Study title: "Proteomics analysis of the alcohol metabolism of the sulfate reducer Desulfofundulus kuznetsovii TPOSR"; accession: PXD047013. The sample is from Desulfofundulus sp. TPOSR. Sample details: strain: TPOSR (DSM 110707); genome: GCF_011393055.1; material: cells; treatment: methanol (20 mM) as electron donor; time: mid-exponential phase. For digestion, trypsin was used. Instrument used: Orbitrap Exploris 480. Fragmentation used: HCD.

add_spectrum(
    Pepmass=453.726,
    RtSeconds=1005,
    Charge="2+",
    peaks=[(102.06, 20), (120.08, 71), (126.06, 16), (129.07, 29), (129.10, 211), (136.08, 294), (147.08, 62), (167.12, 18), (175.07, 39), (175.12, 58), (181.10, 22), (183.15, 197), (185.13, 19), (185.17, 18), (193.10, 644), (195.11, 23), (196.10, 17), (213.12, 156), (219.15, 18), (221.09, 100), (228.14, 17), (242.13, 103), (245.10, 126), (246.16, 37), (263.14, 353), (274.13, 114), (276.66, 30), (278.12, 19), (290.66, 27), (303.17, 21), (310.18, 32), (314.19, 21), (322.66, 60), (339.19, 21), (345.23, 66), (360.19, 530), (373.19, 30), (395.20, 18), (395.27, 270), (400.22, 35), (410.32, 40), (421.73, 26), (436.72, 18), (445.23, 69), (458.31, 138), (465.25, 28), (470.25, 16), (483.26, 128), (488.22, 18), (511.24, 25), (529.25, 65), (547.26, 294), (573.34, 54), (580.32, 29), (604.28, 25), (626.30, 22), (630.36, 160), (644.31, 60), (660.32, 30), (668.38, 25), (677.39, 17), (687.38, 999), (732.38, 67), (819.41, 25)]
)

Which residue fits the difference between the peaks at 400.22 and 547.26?
The step is 147.04; methionine (M) with oxidation has residue mass 147.04 and matches it.

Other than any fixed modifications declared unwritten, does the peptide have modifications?
Yes (oxidation on M5).

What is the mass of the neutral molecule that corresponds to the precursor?
Neutral mass: 905.437 Da; formula: (m/z − 1.00728) × 2.

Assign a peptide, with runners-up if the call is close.
SSKPM(+15.99)PPF
Confidence: 99%

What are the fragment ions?
263.14 is y2, 360.19 is y3, 604.28 is y5, 732.38 is y6, 819.41 is y7, 175.07 is b2, 303.17 is b3, 400.22 is b4, 547.26 is b5, 274.13 is b5++, 644.31 is b6, 322.66 is b6++, 668.38 is y6-CH4SO, 483.26 is b5-CH4SO, 529.25 is b5-H2O, 580.32 is b6-CH4SO, 626.30 is b6-H2O, 147.08 is a2, 421.73 is precursor-CH4SO++, 373.19 is int KPM(+15.99), 470.25 is int KPM(+15.99)P, 120.08 is F immonium